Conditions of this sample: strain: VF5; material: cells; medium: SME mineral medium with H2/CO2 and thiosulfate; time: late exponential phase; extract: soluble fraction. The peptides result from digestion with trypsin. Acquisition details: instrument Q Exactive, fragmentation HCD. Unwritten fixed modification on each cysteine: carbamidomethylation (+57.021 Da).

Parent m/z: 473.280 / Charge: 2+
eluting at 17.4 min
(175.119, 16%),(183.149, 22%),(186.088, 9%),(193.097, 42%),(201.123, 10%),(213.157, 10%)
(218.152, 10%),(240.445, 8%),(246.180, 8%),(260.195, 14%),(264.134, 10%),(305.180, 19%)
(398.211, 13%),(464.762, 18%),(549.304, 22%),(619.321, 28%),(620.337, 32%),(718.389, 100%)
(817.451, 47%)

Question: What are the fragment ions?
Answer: 201.12 -> y2-NH3 | 218.15 -> y2 | 305.18 -> y3 | 464.76 -> precursor-NH3 2+ | 619.32 -> y5 | 718.39 -> y6 | 817.45 -> y7

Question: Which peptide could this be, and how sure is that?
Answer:
1) KVVWQSAK, probability 99%

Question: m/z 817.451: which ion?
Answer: You are looking at y7 at m/z 817.451, which corresponds to the last 7 residues (VVWQSAK), charge 1+.

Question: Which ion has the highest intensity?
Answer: m/z 718.389 = y6; the last 6 residues (VWQSAK), charge 1+.

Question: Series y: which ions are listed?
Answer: y2, y3, y5, y6 and y7.

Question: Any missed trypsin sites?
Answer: Missed cleavage count: 1; located after K1.